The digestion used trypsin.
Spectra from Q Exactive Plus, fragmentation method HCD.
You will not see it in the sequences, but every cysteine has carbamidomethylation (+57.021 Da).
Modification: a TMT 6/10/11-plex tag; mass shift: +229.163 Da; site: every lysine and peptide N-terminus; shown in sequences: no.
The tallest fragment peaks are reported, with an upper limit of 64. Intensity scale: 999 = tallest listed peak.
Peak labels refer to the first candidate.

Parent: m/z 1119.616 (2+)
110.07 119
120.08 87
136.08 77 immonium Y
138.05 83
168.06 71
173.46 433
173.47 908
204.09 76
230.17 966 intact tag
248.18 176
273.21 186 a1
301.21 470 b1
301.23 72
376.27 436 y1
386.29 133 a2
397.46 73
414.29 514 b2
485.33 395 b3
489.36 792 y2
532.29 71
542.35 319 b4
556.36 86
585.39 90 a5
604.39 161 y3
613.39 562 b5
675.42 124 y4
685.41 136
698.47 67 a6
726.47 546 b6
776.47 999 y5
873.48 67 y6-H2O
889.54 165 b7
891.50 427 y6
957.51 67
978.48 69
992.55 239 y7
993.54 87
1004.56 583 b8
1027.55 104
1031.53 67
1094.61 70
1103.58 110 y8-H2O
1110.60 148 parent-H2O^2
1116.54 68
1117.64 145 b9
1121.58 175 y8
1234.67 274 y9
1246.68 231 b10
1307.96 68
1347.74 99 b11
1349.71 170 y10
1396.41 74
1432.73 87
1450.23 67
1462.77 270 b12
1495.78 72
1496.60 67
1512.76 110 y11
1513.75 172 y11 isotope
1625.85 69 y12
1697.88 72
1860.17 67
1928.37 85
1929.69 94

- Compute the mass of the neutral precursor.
  By the relation M = (m/z − 1.00728) × 2, M is 2237.217 Da.

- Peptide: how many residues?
  Length: 17 residues.

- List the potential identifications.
  AIAGALYDLETN[Deamidated]TADLK
Match probability: 0.99
Competing matches: none close

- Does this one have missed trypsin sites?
  None were missed.

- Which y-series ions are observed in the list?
  y1, y2, y3, y4, y5, y6, y7, y8, y9, y10, y11 and y12.

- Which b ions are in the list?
  b1, b2, b3, b4, b5, b6, b7, b8, b9, b10, b11 and b12.